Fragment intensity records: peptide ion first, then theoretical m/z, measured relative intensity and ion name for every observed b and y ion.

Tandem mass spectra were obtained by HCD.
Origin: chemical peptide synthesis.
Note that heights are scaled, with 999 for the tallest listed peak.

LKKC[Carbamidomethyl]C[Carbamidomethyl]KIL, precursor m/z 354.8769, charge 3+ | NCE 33
> [132.102,936] [y1]
> [242.186,116] [b2]
> [245.186,193] [y2]
> [345.675,159] [b5(2+)]
> [373.281,104] [y3]
> [409.722,999] [b6(2+)]
> [411.222,112] [y6(2+)]
> [475.270,343] [y7(2+)]
> [533.312,70] [y4]
> [690.343,414] [b5]
> [693.342,220] [y5]
> [818.438,168] [b6]
> [821.437,151] [y6]

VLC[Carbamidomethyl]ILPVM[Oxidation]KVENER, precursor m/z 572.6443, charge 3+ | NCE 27
> [175.119,8] [y1]
> [213.160,183] [b2]
> [274.127,227] [y4(2+)]
> [373.190,156] [b3]
> [418.204,11] [y3]
> [461.227,29] [y7(2+)]
> [486.274,34] [b4]
> [510.761,10] [y8(2+)]
> [547.247,49] [y4]
> [559.287,707] [y9(2+)]
> [615.829,488] [y10(2+)]
> [646.315,36] [y5]
> [672.371,291] [y11(2+)]
> [752.387,999] [y12(2+)]
> [774.410,41] [y6]
> [808.929,96] [y13(2+)]
> [921.446,36] [y7]
> [1020.514,8] [y8]
> [1117.567,163] [y9]
> [1230.651,12] [y10]

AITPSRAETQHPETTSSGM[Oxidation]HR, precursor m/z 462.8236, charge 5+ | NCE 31
> [156.593,109] [y2(2+)]
> [175.119,317] [y1]
> [185.128,859] [b2]
> [230.110,84] [y3(2+)]
> [258.621,229] [y4(2+)]
> [286.176,137] [b3]
> [302.137,303] [y5(2+)]
> [312.178,421] [y2]
> [345.653,209] [y6(2+)]
> [373.501,615] [y10(3+)]
> [419.188,82] [y11(3+)]
> [446.701,136] [y8(2+)]
> [459.213,265] [y3]
> [511.222,63] [y9(2+)]
> [516.235,999] [y4]
> [559.748,908] [y10(2+)]
> [603.267,571] [y5]
> [628.278,111] [y11(2+)]
> [643.294,111] [y17(3+)]
> [675.645,625] [y18(3+)]
> [690.299,341] [y6]
> [692.307,98] [y12(2+)]
> [709.328,106] [y19(3+)]
> [791.346,112] [y7]
> [892.394,269] [y8]
> [1118.490,50] [y10]

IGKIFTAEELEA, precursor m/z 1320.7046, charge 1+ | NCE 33
> [299.208,600] [b3]
> [412.292,999] [b4]
> [559.360,508] [b5]
> [660.408,307] [b6]
> [731.445,343] [b7]
> [860.488,335] [b8]
> [989.530,612] [b9]
> [1102.614,173] [b10]